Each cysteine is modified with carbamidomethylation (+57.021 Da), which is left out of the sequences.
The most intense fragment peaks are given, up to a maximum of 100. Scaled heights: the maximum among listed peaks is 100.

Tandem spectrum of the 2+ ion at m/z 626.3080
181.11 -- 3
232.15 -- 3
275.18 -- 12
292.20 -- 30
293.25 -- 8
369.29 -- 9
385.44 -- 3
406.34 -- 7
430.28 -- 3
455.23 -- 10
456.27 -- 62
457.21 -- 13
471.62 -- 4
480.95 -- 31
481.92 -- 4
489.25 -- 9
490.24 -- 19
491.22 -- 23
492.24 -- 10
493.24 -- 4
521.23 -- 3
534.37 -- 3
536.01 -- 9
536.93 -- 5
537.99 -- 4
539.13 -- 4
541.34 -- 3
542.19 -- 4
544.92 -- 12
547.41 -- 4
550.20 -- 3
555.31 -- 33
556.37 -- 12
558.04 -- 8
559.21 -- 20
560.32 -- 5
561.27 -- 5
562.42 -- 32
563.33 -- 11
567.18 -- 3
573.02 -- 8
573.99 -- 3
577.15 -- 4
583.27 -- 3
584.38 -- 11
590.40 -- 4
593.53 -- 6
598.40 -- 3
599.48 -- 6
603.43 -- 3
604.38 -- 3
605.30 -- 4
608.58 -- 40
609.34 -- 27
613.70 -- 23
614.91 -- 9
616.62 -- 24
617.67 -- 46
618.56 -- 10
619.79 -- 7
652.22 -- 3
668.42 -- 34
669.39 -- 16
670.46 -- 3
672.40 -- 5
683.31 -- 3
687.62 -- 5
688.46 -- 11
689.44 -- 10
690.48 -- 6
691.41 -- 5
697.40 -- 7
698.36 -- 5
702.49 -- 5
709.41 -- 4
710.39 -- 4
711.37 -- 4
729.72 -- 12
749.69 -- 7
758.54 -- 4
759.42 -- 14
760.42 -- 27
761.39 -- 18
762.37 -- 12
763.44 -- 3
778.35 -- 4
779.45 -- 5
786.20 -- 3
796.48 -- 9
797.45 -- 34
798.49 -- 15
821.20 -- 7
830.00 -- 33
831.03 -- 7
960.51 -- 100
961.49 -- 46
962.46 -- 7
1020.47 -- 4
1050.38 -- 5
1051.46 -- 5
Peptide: YQYELVSHGR
Confidence: 99%
Competing matches: -
Theoretical neutral mass: 1250.6044 Da; Intensity explained: 46%; Cleavages seen: 8 of 9; Neutral mass: 1250.601 Da
Peak assignments: 232.15 is y2 | 275.18 is b2-NH3 | 292.20 is b2 | 369.29 is y3 | 455.23 is b3 | 456.27 is y4 | 457.21 is y4 13C | 480.95 is y8^2+ | 544.92 is y9^2+ | 555.31 is y5 | 556.37 is y5 13C | 567.18 is b4-NH3 | 584.38 is b4 | 617.67 is prec-H2O^2+ | 668.42 is y6 | 669.39 is y6 13C | 697.40 is b5 | 778.35 is b6-H2O | 796.48 is b6 | 797.45 is y7 | 798.49 is y7 13C | 960.51 is y8 | 961.49 is y8 13C | 1020.47 is b8

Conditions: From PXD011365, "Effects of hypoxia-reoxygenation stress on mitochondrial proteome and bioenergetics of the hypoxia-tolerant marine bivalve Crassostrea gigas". Taxonomy: Magallana gigas. For digestion, trypsin was used. Fragments were measured at unit resolution, so match them within 0.5 m/z.